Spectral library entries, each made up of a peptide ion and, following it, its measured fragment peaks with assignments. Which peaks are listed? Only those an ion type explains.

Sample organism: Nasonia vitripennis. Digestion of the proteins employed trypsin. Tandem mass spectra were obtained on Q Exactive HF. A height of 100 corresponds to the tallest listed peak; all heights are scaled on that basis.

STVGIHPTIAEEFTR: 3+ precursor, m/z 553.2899
[
120.081  14 = Imm-F
143.118  8 = int GI-CO
161.092  30 = a2
171.076  11 = b2-H2O
171.113  3 = int GI
173.128  13 = int TV-CO
175.119  11 = y1
183.113  2 = int TV-H2O
189.087  28 = b2
199.108  2 = int PT
201.088  2 = int AE
201.123  3 = int TV
235.119  9 = int HP
270.145  11 = b3-H2O
276.164  2 = y2
308.171  23 = int GIH
407.239  24 = int VGIH
423.235  12 = y3
532.274  7 = y9++
591.799  7 = y10-H2O++
592.297  7 = y10-H2O++ M+1
600.801  13 = y10++
681.320  13 = y5
685.856  22 = y12++
735.390  33 = y13++
752.355  20 = y6
865.437  13 = y7
966.491  11 = y8
1045.531  7 = y9-H2O
1063.539  100 = y9
1200.592  2 = y10
]
Certainty: 99%

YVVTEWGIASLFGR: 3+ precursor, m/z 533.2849
[
120.081  25 = Imm-F
136.075  53 = Imm-Y
143.117  8 = int GI-CO
158.092  3 = y1-NH3
159.076  5 = int AS
159.091  25 = Imm-W
171.113  2 = int GI
173.128  15 = int VT-CO
175.119  17 = y1
183.112  6 = int VT-H2O
201.124  15 = int VT
215.113  3 = y2-NH3
231.097  5 = int TE
232.139  12 = y2
235.144  42 = a2
244.107  2 = int WG
246.649  2 = y4++
254.148  4 = int IAS-H2O
263.139  21 = b2
272.158  2 = int IAS
312.152  7 = int VTE-H2O
330.164  3 = int VTE
362.181  7 = y3-NH3
379.208  52 = y3
474.198  6 = int TEWG
492.291  26 = y4
516.243  2 = int VTEW
561.310  2 = y5-H2O
574.282  6 = b5-H2O
579.324  71 = y5
632.346  7 = y6-H2O
650.361  100 = y6
763.448  10 = y7
802.449  5 = y8-H2O
807.405  3 = a7
817.386  7 = b7-H2O
820.468  23 = y8
835.394  18 = b7
1006.539  8 = y9
]
Certainty: 99%

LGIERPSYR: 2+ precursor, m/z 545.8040
[
84.044  4 = Imm-E-H2O
86.097  100 = Imm-L/I
102.055  3 = Imm-E
112.087  3 = Imm-R-NH3
129.112  3 = Imm-R
136.076  14 = Imm-Y
143.117  4 = a2
158.092  3 = y1-NH3
171.113  10 = b2
175.119  46 = y1
215.139  12 = int IE-CO
243.132  3 = int IE
284.196  2 = b3
321.156  3 = y2-NH3
339.686  27 = y5++
452.234  3 = y7-NH3++
522.267  30 = y4
536.796  11 = parent-H2O++
537.293  37 = parent-NH3++
552.310  3 = b5-NH3
569.337  9 = b5
661.338  12 = y5-NH3
790.382  20 = y6-NH3
888.494  9 = a8
903.466  4 = y7-NH3
916.489  14 = b8
960.495  18 = y8-NH3
]
Certainty: 95%

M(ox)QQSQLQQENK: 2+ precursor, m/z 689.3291
[
101.072  18 = Imm-Q
129.102  100 = y1-H2O
147.113  24 = y1
212.104  29 = b2-CH4SO
259.075  16 = b2-NH3
261.155  31 = y2
276.102  68 = b2
404.161  32 = b3
491.198  17 = b4
518.253  29 = y4
759.396  60 = y6
974.495  89 = y8
1085.524  29 = y9-NH3
1102.554  51 = y9
]
Certainty: 90%